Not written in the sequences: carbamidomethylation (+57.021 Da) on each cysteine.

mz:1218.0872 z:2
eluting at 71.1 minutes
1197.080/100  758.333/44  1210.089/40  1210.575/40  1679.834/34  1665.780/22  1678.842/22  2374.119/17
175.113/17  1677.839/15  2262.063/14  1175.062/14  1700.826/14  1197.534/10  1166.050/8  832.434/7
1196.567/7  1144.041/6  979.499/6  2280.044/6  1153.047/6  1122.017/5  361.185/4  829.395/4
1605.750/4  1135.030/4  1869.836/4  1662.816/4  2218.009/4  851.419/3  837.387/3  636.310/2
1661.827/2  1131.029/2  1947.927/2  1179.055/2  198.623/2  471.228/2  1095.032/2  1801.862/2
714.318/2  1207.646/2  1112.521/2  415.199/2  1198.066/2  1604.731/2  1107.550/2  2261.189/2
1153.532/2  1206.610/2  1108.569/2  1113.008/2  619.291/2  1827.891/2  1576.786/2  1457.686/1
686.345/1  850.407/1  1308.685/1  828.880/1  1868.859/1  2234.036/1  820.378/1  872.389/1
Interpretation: TFTTVADNQQTVQFPVFQGER and a sodium ion in place of a proton (+21.982 Da), position not fixed by the fragments
Confidence in the match: 40%
Measured neutral mass: 2434.160 Da
Peak assignments: 361.185 y3 | 636.310 y5 | 832.434 y7 | 979.499 y8 | 1107.550 y9 | 1206.610 y10 | 1677.839 y14 | 758.333 b7 | 872.389 b8 | 471.228 y4-H2O | 619.291 y5-NH3 | 1868.859 y16-NH3 | 1678.842 y14 iso1 | 1679.834 y14 iso2

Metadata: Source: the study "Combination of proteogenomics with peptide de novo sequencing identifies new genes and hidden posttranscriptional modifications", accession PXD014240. Sample species: Sordaria macrospora. Recorded for this sample: strain: R19027 (wild type); genotype: wild type; genome: PRJNA391581; material: mycelium; time: 7 days; medium: BMM liquid medium; method: trypsin digestion, pH 8. Digest: trypsin.